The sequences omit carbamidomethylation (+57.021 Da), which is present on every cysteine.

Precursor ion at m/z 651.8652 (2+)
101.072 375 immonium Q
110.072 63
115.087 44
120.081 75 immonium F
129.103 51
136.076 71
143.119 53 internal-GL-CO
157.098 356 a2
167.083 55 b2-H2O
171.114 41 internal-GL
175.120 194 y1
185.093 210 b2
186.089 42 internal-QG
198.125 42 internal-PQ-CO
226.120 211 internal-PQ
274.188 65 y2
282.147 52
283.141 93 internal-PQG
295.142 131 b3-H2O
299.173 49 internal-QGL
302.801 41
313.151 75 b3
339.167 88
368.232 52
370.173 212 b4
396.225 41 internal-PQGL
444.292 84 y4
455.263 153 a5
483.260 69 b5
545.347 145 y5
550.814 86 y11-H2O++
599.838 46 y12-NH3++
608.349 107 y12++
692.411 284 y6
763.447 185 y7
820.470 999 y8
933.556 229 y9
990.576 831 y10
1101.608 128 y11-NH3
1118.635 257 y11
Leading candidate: SPQGLGAFTAVVR - 0.99
PTMs: none
Elemental formula: C58H95N17O17
Monoisotopic mass: 1301.7092 Da
Mass error: +5.1 ppm
Share of listed intensity explained: 93%
Cleavages seen: 11 of 12
Precursor neutral mass: 1301.716 Da

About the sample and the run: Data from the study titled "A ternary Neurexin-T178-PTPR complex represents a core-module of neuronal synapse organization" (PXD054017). The study's record names Mus musculus and Rattus norvegicus. The digesting enzyme was trypsin. The data were collected using HCD fragmentation.